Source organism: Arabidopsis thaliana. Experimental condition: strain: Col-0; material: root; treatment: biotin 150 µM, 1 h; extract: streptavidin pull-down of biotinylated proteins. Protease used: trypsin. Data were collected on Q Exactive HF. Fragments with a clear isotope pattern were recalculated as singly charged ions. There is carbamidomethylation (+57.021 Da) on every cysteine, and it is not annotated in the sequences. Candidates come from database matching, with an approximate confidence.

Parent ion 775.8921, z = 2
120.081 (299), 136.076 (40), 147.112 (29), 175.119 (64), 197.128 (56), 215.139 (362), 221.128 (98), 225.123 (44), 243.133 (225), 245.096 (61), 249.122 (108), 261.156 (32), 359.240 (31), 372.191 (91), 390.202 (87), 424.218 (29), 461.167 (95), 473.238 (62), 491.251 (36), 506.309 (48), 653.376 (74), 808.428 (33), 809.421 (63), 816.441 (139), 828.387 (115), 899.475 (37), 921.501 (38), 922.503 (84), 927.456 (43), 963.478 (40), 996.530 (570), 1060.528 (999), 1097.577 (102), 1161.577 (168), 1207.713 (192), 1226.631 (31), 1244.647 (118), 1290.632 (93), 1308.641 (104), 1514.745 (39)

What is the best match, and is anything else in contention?
EIFTPM(ox)YFFLAR [99%]

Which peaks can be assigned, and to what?
1060.528 = y(8) | 996.530 = y(8)-64 | 215.139 = a(2) | 120.081 = imm F | 243.133 = b(2) | 1161.577 = y(9) | 816.441 = y(6) | 1244.647 = y(10)-64 | 249.122 = internal FT | 1308.641 = y(10) | 1097.577 = y(9)-64 | 221.128 = internal FT-28 | 1290.632 = y(10)-18 | 372.191 = b(3)-18 | 390.202 = b(3) | 653.376 = y(5) | 175.119 = y(1) | 473.238 = b(4)-18 | 245.096 = internal PM(ox) | 506.309 = y(4) | 225.123 = b(2)-18 | 963.478 = y(7) | 136.076 = imm Y | 899.475 = y(7)-64 | 491.251 = b(4) | 359.240 = y(3)

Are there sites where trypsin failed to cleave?
Zero missed sites.

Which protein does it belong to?
Cycloartenol-C-24-methyltransferase (SMT1, Q9LM02), residues 322 to 333; number of other genes with the same peptide: 3.